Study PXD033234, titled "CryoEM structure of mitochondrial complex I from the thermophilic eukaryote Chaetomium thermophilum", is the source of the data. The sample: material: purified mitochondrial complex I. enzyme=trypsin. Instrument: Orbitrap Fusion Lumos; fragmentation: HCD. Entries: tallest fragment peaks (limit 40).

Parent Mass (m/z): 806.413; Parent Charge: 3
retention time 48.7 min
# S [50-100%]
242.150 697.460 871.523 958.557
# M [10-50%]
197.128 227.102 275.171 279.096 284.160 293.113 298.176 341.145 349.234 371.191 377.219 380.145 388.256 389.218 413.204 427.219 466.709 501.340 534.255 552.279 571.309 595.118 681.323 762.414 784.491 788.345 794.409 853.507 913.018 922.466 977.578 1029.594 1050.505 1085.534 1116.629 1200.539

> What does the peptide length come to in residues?
Residues: 23.

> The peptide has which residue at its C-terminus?
Lysine (K).

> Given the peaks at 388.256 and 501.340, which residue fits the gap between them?
The spacing of 113.084 matches leucine or isoleucine (L/I), whose residue mass is 113.084.

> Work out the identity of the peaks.
int(PV) at 197.128, b3 at 242.150, y3 at 275.171, int(YD) at 279.096, int(SPV) at 284.160, int(YE) at 293.113, y7^2+ at 349.234, int(ELQ) at 371.191, int(YDT) at 380.145, y4 at 388.256, b4 at 389.218, y5 at 501.340, int(YELQ) at 534.255, b5 at 552.279, b6 at 681.323, y7 at 697.460, y8 at 784.491, b7 at 794.409, y9-H2O at 853.507, y9 at 871.523, b8 at 922.466, y10 at 958.557, y11 at 1029.594, b9 at 1085.534, y12 at 1116.629

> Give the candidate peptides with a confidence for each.
AGLFYELQYDTSASSSPVLIGAK
Probability: 0.99